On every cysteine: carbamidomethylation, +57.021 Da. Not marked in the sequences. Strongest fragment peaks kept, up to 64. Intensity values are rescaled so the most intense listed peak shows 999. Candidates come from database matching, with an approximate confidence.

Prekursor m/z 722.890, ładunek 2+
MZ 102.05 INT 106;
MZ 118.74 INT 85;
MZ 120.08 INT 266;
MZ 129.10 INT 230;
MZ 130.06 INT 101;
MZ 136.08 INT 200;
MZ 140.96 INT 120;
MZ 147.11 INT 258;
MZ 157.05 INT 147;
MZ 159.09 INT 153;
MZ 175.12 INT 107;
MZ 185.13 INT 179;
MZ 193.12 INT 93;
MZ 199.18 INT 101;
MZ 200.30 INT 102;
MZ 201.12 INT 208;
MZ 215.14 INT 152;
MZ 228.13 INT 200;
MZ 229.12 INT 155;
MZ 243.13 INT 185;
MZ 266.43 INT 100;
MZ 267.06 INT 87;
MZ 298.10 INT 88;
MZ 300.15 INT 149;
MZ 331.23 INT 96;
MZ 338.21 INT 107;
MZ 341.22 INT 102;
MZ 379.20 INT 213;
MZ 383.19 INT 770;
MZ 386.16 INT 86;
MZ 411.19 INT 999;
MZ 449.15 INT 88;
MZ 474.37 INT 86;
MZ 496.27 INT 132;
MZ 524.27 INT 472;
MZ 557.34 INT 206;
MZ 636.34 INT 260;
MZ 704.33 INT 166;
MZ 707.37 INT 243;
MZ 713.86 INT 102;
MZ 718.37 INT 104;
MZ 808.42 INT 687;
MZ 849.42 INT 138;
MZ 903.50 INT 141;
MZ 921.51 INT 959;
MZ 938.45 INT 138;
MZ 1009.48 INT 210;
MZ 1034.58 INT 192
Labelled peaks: y1 +K at 147.11 | y3 +TM at 379.20 | y6 +GTV at 636.34 | y7 +A at 707.37 | y8 +T at 808.42 | y9 +I at 921.51 | y10 +I at 1034.58 | b3 +[Gln->pyro-Glu]-QAD at 298.10 | b4 +L at 411.19 | b5 +I at 524.27 | y1-H2O at 129.10 | y9-H2O at 903.50 | b9-NH3 at 849.42 | a4 at 383.19 | a5 at 496.27 | int. TV at 201.12 | int. IT at 215.14 | int. DL at 229.12 | int. ADL at 300.15
Interpretation: [Gln->pyro-Glu]-QADLIITAGTVTMK
Confidence in the match: very strong
Modifications: cyclisation to pyroglutamate on the N-terminus; Chemical formula: C63H109N15O21S; Calculated monoisotopic mass: 1443.7643 Da; Bonds covered: 8 of 13; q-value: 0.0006; Protein match: NAD(P)H-quinone oxidoreductase subunit K, chloroplastic (ndhK, P06410); Protein's organism: Marchantia polymorpha; Measured neutral mass: 1443.765 Da; Residues the ladder does not order: Q1-D3, G9-V11, T12-M13

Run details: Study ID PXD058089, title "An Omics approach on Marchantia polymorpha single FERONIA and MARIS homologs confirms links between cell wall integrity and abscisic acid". Organism of origin: Marchantia polymorpha. Recorded for this sample: run type: fraction series; material: thallus with rhizoids; pooled conditions: Tak-1, Tak-2, Mpfer-1, Mpmri-1; extract: strong cation exchange fractionation; fraction: SCX fraction 5. Digestion enzyme: trypsin. For these measurements the instrument was Q Exactive Plus and fragmentation was done by HCD.